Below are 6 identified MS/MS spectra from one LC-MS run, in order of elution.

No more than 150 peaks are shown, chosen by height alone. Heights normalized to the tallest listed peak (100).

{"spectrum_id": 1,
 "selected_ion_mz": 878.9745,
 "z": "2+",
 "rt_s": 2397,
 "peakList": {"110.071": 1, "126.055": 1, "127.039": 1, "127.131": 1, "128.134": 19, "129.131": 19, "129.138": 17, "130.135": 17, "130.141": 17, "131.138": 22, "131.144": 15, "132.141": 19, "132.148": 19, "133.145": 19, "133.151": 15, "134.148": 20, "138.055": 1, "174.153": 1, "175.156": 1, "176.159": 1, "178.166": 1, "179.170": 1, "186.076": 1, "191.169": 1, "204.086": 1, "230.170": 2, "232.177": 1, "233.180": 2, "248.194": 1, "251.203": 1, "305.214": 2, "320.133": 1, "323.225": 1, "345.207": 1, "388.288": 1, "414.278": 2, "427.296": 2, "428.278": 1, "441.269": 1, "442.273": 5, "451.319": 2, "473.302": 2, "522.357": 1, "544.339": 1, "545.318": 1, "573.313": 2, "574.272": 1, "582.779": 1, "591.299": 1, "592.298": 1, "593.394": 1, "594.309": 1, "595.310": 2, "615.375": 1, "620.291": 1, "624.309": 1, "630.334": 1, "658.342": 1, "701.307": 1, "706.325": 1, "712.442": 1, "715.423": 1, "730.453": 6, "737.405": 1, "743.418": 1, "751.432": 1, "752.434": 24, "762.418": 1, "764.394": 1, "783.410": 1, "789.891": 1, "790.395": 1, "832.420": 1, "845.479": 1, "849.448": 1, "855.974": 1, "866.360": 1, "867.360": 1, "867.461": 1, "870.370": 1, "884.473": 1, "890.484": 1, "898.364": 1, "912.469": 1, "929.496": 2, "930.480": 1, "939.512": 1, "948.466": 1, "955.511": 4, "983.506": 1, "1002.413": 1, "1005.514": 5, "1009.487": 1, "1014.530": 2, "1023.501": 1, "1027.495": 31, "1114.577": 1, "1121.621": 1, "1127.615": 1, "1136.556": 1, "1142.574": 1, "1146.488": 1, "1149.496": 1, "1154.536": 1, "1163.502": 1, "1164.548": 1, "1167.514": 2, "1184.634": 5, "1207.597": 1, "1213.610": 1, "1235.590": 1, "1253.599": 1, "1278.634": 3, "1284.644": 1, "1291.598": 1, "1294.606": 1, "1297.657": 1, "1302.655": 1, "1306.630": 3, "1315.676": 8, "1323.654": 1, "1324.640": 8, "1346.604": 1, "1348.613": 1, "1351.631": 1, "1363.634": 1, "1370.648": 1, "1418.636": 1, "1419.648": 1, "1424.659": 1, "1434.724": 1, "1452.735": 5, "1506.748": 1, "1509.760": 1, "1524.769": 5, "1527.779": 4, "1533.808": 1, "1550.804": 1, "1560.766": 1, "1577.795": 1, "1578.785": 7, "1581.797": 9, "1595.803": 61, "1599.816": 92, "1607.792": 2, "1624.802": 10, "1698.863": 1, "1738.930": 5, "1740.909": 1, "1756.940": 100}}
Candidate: [TMTpro]-HMGLFDHAAK[TMTpro] with a sodium ion in place of a proton (+21.982 Da); the site is not settled [0.90]
What each peak is: 110.071 (imm. H) | 127.131 (reporter ion) | 128.134 (reporter ion) | 129.131 (reporter ion) | 129.138 (reporter ion) | 130.135 (reporter ion) | 130.141 (reporter ion) | 131.138 (reporter ion) | 131.144 (reporter ion) | 132.141 (reporter ion) | 132.148 (reporter ion) | 133.145 (reporter ion) | 133.151 (reporter ion) | 134.148 (reporter ion) | 305.214 (cleaved tag) | 414.278 (a1) | 442.273 (b1) | 451.319 (y1) | 522.357 (y2) | 545.318 (a2) | 573.313 (b2) | 582.779 (b7++) | 593.394 (y3) | 630.334 (b3) | 658.342 (y9++) | 712.442 (y4-H2O) | 715.423 (a4) | 730.453 (y4) | 743.418 (b4) | 849.448 (y5-H2O) | 867.461 (y5) | 890.484 (b5) | 1009.487 (b6-H2O) | 1014.530 (y6) | 1027.495 (b6) | 1127.615 (y7) | 1136.556 (a7) | 1164.548 (b7) | 1184.634 (y8) | 1207.597 (a8) | 1235.590 (b8) | 1278.634 (a9) | 1297.657 (y9-H2O) | 1306.630 (b9) | 1315.676 (y9) | 1756.940 (parent)

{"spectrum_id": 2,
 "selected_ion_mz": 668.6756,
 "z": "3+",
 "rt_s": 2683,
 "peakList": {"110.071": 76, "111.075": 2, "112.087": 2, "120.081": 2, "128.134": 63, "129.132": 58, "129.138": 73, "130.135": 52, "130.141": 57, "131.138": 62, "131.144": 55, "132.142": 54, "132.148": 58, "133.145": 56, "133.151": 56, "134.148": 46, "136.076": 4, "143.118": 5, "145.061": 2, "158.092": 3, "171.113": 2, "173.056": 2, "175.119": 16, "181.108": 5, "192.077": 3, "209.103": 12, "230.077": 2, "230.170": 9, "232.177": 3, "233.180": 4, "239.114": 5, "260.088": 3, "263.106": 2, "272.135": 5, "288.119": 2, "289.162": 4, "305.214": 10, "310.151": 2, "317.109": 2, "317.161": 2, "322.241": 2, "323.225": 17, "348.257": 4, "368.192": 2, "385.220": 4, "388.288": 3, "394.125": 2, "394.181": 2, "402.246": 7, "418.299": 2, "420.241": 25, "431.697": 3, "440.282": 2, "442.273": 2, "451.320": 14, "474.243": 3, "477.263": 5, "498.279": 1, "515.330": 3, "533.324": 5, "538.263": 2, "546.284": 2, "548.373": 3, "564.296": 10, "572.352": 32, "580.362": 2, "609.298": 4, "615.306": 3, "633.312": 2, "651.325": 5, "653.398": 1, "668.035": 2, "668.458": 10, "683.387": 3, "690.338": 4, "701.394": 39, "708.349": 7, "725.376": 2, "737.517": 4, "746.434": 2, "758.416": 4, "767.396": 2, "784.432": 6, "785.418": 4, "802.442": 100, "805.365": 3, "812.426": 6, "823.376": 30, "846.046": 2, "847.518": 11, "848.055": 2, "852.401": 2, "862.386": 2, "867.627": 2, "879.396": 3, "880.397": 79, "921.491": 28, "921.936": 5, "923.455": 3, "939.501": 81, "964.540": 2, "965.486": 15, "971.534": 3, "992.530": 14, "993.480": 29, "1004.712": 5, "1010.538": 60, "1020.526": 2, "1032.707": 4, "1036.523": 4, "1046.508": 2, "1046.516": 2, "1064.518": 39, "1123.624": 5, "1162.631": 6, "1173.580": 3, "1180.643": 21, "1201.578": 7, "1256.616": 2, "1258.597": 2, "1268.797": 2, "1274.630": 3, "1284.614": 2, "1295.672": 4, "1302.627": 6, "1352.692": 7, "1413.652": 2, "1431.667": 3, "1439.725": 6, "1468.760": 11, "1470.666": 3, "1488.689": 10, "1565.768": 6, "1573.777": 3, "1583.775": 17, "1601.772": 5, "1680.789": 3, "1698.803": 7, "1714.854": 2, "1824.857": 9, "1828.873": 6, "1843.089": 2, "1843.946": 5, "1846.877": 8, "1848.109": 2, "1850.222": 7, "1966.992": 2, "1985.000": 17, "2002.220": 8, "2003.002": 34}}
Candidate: [TMTpro]-N[Deamidated]GSSGDGIAHTEGILNR with an M+1 precursor [0.90]
What each peak is: 110.071 (imm. H) | 111.075 (imm. H isotope) | 112.087 (imm. R-NH3) | 128.134 (reporter ion) | 129.132 (reporter ion) | 129.138 (reporter ion) | 130.135 (reporter ion) | 130.141 (reporter ion) | 131.138 (reporter ion) | 131.144 (reporter ion) | 132.142 (reporter ion) | 132.148 (reporter ion) | 133.145 (reporter ion) | 133.151 (reporter ion) | 134.148 (reporter ion) | 143.118 (int GI-CO) | 145.061 (int GS) | 158.092 (y1-NH3) | 171.113 (int GI) | 173.056 (int GD) | 175.119 (y1) | 181.108 (int AH-CO) | 209.103 (int AH) | 230.077 (int GDG) | 239.114 (int HT) | 260.088 (int SGD) | 272.135 (y2-NH3) | 288.119 (int TEG) | 289.162 (y2) | 305.214 (cleaved tag) | 310.151 (int AHT) | 317.109 (int SGDG) | 385.220 (y3-NH3) | 402.246 (y3) | 420.241 (b1) | 477.263 (b2) | 515.330 (y4) | 546.284 (b3-H2O) | 564.296 (b3) | 572.352 (y5) | 633.312 (b4-H2O) | 651.325 (b4) | 683.387 (y6-H2O) | 690.338 (b5-H2O) | 701.394 (y6) | 708.349 (b5) | 784.432 (y7-H2O) | 785.418 (y7-NH3) | 802.442 (y7) | 805.365 (b6-H2O) | 823.376 (b6) | 852.401 (a7) | 862.386 (b7-H2O) | 880.397 (b7) | 921.491 (y8-H2O) | 939.501 (y8) | 965.486 (a8) | 992.530 (y9-H2O) | 993.480 (b8) | 1010.538 (y9) | 1036.523 (a9) | 1046.508 (b9-H2O) | 1064.518 (b9) | 1123.624 (y10) | 1162.631 (y11-H2O) | 1173.580 (a10) | 1180.643 (y11) | 1201.578 (b10) | 1274.630 (a11) | 1284.614 (b11-H2O) | 1295.672 (y12) | 1302.627 (b11) | 1352.692 (y13) | 1413.652 (b12-H2O) | 1431.667 (b12) | 1439.725 (y14) | 1470.666 (b13-H2O) | 1488.689 (b13) | 1565.768 (y16-H2O) | 1573.777 (a14) | 1583.775 (y16) | 1601.772 (b14) | 1714.854 (b15) | 2003.002 (parent)

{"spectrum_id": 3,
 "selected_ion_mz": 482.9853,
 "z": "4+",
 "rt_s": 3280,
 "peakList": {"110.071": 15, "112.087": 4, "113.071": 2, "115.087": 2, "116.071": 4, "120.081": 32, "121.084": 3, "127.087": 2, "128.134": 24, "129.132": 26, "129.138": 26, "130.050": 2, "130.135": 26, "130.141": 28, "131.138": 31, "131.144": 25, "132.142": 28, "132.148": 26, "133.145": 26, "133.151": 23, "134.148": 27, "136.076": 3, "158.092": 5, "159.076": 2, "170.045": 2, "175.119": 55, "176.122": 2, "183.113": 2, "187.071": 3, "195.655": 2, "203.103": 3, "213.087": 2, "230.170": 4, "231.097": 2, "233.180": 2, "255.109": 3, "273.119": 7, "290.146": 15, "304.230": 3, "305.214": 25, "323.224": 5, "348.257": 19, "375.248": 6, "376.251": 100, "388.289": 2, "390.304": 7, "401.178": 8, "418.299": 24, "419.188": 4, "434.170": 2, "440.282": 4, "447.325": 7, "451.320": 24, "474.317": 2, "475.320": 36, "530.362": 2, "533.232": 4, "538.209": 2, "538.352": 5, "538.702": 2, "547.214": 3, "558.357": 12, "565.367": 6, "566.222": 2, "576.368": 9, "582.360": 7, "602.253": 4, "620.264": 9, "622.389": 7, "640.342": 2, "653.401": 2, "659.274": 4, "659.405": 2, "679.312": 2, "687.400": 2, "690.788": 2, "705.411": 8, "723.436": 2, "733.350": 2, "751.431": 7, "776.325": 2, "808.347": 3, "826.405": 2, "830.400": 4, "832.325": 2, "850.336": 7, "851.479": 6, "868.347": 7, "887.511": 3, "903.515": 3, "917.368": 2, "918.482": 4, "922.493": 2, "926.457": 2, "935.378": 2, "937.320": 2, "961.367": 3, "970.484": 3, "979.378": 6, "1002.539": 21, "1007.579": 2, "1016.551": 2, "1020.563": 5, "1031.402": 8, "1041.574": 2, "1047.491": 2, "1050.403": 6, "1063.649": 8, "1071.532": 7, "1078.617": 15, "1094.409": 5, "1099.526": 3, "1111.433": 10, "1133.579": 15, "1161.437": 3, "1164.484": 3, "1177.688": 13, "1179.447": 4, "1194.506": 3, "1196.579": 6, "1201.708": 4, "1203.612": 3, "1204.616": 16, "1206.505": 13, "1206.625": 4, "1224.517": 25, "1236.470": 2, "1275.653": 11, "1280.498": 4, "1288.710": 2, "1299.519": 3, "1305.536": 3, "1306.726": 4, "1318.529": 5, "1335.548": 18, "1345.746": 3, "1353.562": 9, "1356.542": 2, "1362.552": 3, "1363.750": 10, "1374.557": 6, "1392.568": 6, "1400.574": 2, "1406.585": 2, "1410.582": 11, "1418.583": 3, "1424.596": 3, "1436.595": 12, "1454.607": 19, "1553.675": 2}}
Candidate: [TMTpro]-AVTELNEPLSNEDR + a calcium ion in place of two protons (+37.947 Da) (site open) [0.90]
What each peak is: 112.087 (imm. R-NH3) | 128.134 (reporter ion) | 129.132 (reporter ion) | 129.138 (reporter ion) | 130.135 (reporter ion) | 130.141 (reporter ion) | 131.138 (reporter ion) | 131.144 (reporter ion) | 132.142 (reporter ion) | 132.148 (reporter ion) | 133.145 (reporter ion) | 133.151 (reporter ion) | 134.148 (reporter ion) | 158.092 (y1-NH3) | 175.119 (y1) | 176.122 (y1 isotope) | 203.103 (int TE-CO) | 213.087 (int TE-H2O) | 231.097 (int TE) | 273.119 (y2-NH3) | 290.146 (y2) | 305.214 (cleaved tag) | 348.257 (a1) | 376.251 (b1) | 401.178 (y3-H2O) | 419.188 (y3) | 447.325 (a2) | 475.320 (b2) | 533.232 (y4) | 547.214 (y9-H2O++) | 558.357 (b3-H2O) | 576.368 (b3) | 602.253 (y5-H2O) | 620.264 (y5) | 687.400 (b4-H2O) | 705.411 (b4) | 733.350 (y6) | 830.400 (y7) | 979.378 (y8-H2O) | 1071.532 (a7) | 1094.409 (y9-NH3) | 1099.526 (b7) | 1111.433 (y9) | 1196.579 (b8) | 1206.505 (y10-H2O) | 1224.517 (y10) | 1335.548 (y11-H2O) | 1353.562 (y11) | 1436.595 (y12-H2O) | 1454.607 (y12) | 1553.675 (y13)

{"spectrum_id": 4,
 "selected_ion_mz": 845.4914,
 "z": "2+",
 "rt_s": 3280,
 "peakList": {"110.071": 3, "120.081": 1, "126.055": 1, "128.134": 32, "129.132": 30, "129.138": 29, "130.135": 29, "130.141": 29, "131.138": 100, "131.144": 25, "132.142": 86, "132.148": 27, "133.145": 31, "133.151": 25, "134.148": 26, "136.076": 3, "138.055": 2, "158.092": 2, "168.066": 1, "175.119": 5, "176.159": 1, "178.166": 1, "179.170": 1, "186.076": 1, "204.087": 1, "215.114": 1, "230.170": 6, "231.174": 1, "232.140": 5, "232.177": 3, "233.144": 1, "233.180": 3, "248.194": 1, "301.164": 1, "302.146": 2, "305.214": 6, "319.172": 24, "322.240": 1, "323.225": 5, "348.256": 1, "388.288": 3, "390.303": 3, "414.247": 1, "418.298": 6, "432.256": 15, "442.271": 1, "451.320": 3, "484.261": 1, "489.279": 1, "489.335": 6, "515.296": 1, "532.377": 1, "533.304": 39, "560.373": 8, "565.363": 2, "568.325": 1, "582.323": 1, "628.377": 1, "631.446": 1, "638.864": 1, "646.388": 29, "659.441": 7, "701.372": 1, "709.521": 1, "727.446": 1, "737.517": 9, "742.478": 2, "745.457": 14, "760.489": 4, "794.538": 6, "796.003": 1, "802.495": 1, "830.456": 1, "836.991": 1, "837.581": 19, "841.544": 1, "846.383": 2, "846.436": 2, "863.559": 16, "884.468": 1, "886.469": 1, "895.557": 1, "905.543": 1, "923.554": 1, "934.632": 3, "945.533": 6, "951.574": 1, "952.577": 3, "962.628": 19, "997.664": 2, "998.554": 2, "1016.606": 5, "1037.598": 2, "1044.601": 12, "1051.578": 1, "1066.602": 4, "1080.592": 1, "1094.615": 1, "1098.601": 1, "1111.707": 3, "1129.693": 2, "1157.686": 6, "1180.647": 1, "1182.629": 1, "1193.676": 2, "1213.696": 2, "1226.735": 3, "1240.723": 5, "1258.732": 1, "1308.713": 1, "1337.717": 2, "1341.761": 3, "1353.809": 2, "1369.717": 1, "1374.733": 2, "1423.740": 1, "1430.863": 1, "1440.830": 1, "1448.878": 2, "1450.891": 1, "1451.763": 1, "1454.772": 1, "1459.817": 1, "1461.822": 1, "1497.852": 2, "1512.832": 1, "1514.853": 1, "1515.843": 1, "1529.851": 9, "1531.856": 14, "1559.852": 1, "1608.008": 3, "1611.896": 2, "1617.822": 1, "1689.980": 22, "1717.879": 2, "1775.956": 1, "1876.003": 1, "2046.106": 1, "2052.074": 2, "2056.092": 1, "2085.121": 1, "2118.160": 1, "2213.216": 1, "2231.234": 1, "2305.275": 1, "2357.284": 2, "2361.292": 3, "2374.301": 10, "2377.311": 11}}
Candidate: [TMTpro]-K[TMTpro]GC[Trioxidation]VITISGR [0.90]
What each peak is: 128.134 (reporter ion) | 129.132 (reporter ion) | 129.138 (reporter ion) | 130.135 (reporter ion) | 130.141 (reporter ion) | 131.138 (reporter ion) | 131.144 (reporter ion) | 132.142 (reporter ion) | 132.148 (reporter ion) | 133.145 (reporter ion) | 133.151 (reporter ion) | 134.148 (reporter ion) | 158.092 (y1-NH3) | 175.119 (y1) | 215.114 (y2-NH3) | 232.140 (y2) | 233.144 (y2 isotope) | 301.164 (y3-H2O) | 302.146 (y3-NH3) | 305.214 (cleaved tag) | 319.172 (y3) | 414.247 (y4-H2O) | 432.256 (y4) | 515.296 (y5-H2O) | 533.304 (y5) | 628.377 (y6-H2O) | 646.388 (y6) | 709.521 (a1) | 727.446 (y7-H2O) | 737.517 (b1) | 745.457 (y7) | 794.538 (b2) | 945.533 (b3) | 1016.606 (a4) | 1044.601 (b4) | 1129.693 (a5) | 1157.686 (b5) | 1240.723 (b6-H2O) | 1258.732 (b6) | 1353.809 (b7-H2O) | 1440.830 (b8-H2O) | 1497.852 (b9-H2O) | 1689.980 (parent)

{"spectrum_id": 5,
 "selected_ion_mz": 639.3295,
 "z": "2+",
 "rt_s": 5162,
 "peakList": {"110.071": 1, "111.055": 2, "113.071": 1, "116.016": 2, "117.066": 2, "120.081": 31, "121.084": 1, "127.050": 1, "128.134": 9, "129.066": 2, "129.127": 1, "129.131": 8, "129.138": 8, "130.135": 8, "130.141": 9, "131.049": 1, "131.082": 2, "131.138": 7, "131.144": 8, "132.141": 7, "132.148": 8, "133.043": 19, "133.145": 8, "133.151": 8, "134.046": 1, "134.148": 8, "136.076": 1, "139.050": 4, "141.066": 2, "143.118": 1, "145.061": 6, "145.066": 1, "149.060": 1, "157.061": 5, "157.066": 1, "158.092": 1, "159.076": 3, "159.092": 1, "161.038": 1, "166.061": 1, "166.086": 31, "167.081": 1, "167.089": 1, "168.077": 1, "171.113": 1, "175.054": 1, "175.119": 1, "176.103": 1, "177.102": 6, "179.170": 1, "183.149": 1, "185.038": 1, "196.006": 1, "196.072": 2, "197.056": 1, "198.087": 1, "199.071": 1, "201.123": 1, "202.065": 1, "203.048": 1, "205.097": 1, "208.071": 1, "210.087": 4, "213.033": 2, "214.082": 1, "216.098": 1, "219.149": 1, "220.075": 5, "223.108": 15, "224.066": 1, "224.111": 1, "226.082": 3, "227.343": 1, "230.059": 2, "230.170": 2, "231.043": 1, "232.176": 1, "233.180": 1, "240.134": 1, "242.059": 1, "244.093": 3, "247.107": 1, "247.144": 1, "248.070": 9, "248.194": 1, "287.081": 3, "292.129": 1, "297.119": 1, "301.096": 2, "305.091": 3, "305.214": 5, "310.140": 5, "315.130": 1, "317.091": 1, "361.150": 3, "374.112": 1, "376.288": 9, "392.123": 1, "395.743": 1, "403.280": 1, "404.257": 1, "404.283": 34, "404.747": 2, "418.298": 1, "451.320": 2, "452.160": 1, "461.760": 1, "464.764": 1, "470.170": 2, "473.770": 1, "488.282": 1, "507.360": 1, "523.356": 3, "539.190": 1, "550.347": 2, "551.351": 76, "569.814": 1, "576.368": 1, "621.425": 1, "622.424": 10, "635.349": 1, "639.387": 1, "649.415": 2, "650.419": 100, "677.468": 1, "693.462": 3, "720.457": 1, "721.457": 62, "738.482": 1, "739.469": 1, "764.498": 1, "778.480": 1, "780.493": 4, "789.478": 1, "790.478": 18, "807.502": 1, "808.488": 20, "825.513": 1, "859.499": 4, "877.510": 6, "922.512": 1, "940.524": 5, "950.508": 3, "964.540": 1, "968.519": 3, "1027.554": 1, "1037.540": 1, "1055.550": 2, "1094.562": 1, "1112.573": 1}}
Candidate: [TMTpro]-VFVASC[Carbamidomethyl]SGF [0.99]
What each peak is: 117.066 (int SG-CO) | 120.081 (imm. F) | 121.084 (imm. F isotope) | 127.050 (int SG-H2O) | 128.134 (reporter ion) | 129.127 (reporter ion) | 129.131 (reporter ion) | 129.138 (reporter ion) | 130.135 (reporter ion) | 130.141 (reporter ion) | 131.082 (int AS-CO) | 131.138 (reporter ion) | 131.144 (reporter ion) | 132.141 (reporter ion) | 132.148 (reporter ion) | 133.043 (imm. C(cam)) | 133.145 (reporter ion) | 133.151 (reporter ion) | 134.046 (imm. C(cam) isotope) | 134.148 (reporter ion) | 141.066 (int AS-H2O) | 143.118 (int VA-CO) | 145.061 (int SG) | 159.076 (int AS) | 166.086 (y1) | 167.089 (y1 isotope) | 171.113 (int VA) | 205.097 (y2-H2O) | 219.149 (int FV-CO) | 220.075 (int SC[Carbamidomethyl]-CO) | 223.108 (y2) | 224.111 (y2 isotope) | 230.059 (int SC[Carbamidomethyl]-H2O) | 247.144 (int FV) | 248.070 (int SC[Carbamidomethyl]) | 287.081 (int C[Carbamidomethyl]SG-H2O) | 292.129 (y3-H2O) | 305.091 (int C[Carbamidomethyl]SG) | 305.214 (cleaved tag) | 310.140 (y3) | 376.288 (a1) | 392.123 (int SC[Carbamidomethyl]SG) | 404.283 (b1) | 452.160 (y4-H2O) | 470.170 (y4) | 523.356 (a2) | 539.190 (y5-H2O) | 551.351 (b2) | 622.424 (a3) | 650.419 (b3) | 693.462 (a4) | 721.457 (b4) | 780.493 (a5) | 790.478 (b5-H2O) | 808.488 (b5) | 940.524 (a6) | 950.508 (b6-H2O) | 968.519 (b6) | 1027.554 (a7) | 1037.540 (b7-H2O) | 1055.550 (b7) | 1094.562 (b8-H2O) | 1112.573 (b8)

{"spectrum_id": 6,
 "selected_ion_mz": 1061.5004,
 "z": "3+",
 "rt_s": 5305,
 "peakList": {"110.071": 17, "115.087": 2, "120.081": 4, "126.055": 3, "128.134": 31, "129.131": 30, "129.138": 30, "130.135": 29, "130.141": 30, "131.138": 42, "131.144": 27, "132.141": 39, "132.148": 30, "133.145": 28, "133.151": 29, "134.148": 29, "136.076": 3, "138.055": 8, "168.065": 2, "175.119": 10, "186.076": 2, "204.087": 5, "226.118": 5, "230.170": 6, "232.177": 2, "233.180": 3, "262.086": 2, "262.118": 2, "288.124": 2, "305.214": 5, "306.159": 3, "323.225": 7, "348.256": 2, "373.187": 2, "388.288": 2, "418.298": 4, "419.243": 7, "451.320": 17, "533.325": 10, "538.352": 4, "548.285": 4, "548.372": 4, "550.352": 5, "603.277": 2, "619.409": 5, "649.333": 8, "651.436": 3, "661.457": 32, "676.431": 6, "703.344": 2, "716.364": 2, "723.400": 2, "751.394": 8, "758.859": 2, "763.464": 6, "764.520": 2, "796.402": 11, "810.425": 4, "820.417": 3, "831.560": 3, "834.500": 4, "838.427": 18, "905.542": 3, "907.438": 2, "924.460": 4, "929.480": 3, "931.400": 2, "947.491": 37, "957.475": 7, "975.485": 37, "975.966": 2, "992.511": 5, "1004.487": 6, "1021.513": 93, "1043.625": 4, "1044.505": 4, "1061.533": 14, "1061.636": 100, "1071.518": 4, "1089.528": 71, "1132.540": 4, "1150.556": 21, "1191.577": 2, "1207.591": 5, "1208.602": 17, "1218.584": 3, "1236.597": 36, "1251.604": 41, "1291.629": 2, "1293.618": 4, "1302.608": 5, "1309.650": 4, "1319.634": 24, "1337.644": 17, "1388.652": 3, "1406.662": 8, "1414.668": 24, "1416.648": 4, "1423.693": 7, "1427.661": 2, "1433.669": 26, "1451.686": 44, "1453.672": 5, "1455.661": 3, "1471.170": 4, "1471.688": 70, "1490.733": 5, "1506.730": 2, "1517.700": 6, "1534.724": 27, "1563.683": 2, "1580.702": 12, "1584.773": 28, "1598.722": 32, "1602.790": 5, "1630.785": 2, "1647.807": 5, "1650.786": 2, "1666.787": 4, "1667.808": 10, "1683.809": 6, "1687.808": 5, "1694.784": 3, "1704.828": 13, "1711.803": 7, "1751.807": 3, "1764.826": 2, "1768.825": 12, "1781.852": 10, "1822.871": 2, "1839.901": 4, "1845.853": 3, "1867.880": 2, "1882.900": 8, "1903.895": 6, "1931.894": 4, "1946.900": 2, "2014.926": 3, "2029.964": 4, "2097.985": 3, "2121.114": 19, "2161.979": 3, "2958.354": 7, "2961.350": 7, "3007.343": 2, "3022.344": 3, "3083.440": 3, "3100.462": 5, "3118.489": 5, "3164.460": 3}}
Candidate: [TMTpro]-LDW[Dioxidation]SHNFTNM[Oxidation]LGYTEPQFTELMR [0.90]
What each peak is: 110.071 (imm. H) | 120.081 (imm. F) | 128.134 (reporter ion) | 129.131 (reporter ion) | 129.138 (reporter ion) | 130.135 (reporter ion) | 130.141 (reporter ion) | 131.138 (reporter ion) | 131.144 (reporter ion) | 132.141 (reporter ion) | 132.148 (reporter ion) | 133.145 (reporter ion) | 133.151 (reporter ion) | 134.148 (reporter ion) | 136.076 (imm. Y) | 175.119 (y1) | 226.118 (int PQ) | 262.086 (int NM[Oxidation]) | 262.118 (int NF) | 305.214 (cleaved tag) | 306.159 (y2) | 373.187 (int PQF) | 418.298 (b1) | 419.243 (y3) | 533.325 (b2) | 548.285 (y4) | 603.277 (int PQFTE) | 649.333 (y5) | 716.364 (int PQFTEL) | 723.400 (a3) | 751.394 (b3) | 796.402 (y6) | 820.417 (b4-H2O) | 838.427 (b4) | 907.438 (y7-NH3) | 924.460 (y7) | 947.491 (a5) | 957.475 (b5-H2O) | 975.485 (b5) | 1004.487 (y8-NH3) | 1021.513 (y8) | 1061.533 (a6) | 1071.518 (b6-H2O) | 1089.528 (b6) | 1132.540 (y9-H2O) | 1150.556 (y9) | 1208.602 (a7) | 1218.584 (b7-H2O) | 1236.597 (b7) | 1251.604 (y10) | 1309.650 (a8) | 1319.634 (b8-H2O) | 1337.644 (b8) | 1414.668 (y11) | 1423.693 (a9) | 1433.669 (b9-H2O) | 1451.686 (b9) | 1453.672 (y12-H2O) | 1471.688 (y12) | 1534.724 (b10-CH4SO) | 1580.702 (b10-H2O) | 1584.773 (y13) | 1598.722 (b10) | 1647.807 (b11-CH4SO) | 1667.808 (y14-CH4SO) | 1683.809 (a11) | 1694.784 (b11-NH3) | 1704.828 (b12-CH4SO) | 1711.803 (b11) | 1751.807 (b12-NH3) | 1768.825 (b12) | 1781.852 (y15-CH4SO) | 1845.853 (y15) | 1882.900 (y16-CH4SO) | 1903.895 (a13) | 1931.894 (b13) | 1946.900 (y16) | 2014.926 (b14-H2O) | 2029.964 (y17-CH4SO) | 2097.985 (b15-CH4SO) | 2161.979 (b15)

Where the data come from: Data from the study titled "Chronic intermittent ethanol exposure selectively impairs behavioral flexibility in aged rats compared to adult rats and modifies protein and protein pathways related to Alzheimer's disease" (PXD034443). Sampled organism(s): Rattus norvegicus. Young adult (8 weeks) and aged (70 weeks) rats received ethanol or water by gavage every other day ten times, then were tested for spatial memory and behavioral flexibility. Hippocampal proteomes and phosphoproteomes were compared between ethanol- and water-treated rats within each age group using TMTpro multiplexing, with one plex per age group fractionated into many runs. Sample details: material: hippocampus; time: aged (70 weeks old at start); tmt mix: ethanol gavage and water gavage rats; fraction: 11. The enzyme used for digestion was trypsin. These spectra were measured on Q Exactive HF.